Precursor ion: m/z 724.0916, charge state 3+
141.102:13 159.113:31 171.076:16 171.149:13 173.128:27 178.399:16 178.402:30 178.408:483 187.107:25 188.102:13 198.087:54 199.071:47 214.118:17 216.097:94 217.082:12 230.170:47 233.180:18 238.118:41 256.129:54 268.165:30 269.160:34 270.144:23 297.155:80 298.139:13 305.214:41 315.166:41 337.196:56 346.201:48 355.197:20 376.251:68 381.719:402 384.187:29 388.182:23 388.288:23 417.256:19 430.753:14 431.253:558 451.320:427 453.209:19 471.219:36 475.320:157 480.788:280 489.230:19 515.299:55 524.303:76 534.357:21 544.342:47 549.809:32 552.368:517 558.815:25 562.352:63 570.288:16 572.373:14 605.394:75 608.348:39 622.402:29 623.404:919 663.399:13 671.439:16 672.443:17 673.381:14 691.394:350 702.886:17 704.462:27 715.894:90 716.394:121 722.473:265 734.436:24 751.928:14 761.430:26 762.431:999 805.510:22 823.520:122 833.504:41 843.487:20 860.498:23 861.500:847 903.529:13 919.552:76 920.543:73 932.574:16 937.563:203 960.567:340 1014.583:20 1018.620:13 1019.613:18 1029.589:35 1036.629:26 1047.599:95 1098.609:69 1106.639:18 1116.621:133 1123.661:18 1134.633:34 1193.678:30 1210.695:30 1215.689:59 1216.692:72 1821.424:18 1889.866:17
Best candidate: (tmtpro)-AVSEAVVSSVNTVATK(tmtpro)
Reliability: 99%
Alternatives: -
Modified residues: a TMTpro tag on the N-terminus and a TMTpro tag on K16
Molecular formula: C82[13C]14H166N20[15N]4O31
Calculated monoisotopic mass: 2169.2502 Da
Precursor error: +1.3 ppm
Cleavages seen: 15 of 15
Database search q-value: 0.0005
Species: Homo sapiens
Peptide ends: one end was not made by the enzyme
Stretches of unproven order: none
Identified fragments: b5 at 762.431 | y3 at 623.404 | b6 at 861.500 | y2 at 552.368 | y1 at 451.320 | b4 at 691.394 | b7 at 960.567 | y4 at 722.473 | y6 at 937.563 | b2 at 475.320 | b9-H2O at 1116.621 | y5 at 823.520 | b8 at 1047.599 | internal-NT at 216.097 | internal-VNT-H2O at 297.155 | y6-H2O at 919.552 | y3-H2O at 605.394 | y6-NH3 at 920.543 | b10-H2O isotope at 1216.692 | b1 at 376.251 | b3 at 562.352 | b10-H2O at 1215.689 | internal-NT-H2O at 198.087 | b3-H2O at 544.342 | internal-SE-H2O at 199.071 | a6 at 833.504 | internal-VNT at 315.166 | intact tag at 305.214 | b8-H2O at 1029.589 | b9 at 1134.633 | internal-VS-CO at 159.113 | y9 at 1210.695 | y9-NH3 at 1193.678 | y4-H2O at 704.462 | y7 at 1036.629 | internal-VS at 187.107 | a5 at 734.436 | internal-SSVN at 388.182 | y5-H2O at 805.510 | a3 at 534.357 | b6-H2O at 843.487 | y8-NH3 at 1106.639 | y7-NH3 at 1019.613 | y8 at 1123.661 | internal-VN at 214.118 | a7 at 932.574 | b4-H2O at 673.381 | a4 at 663.399 | y7-H2O at 1018.620 | internal-NT-CO at 188.102 | internal-SE at 217.082

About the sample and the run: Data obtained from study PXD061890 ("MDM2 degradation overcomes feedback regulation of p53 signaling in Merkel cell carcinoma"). Source species: Homo sapiens. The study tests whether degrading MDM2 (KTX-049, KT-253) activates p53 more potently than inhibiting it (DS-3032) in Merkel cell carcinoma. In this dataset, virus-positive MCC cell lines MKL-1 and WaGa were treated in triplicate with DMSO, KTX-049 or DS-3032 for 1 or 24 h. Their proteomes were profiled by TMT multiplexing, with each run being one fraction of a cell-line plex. Cells lysed in 8 M urea/EPPS, reduced (TCEP), alkylated (iodoacetamide), methanol-chloroform precipitated, trypsin digested, TMT labelled and fractionated; analysed on Orbitrap Fusion Lumos. The digestion used trypsin. Instrument = Orbitrap Fusion Lumos; fragmentation = HCD.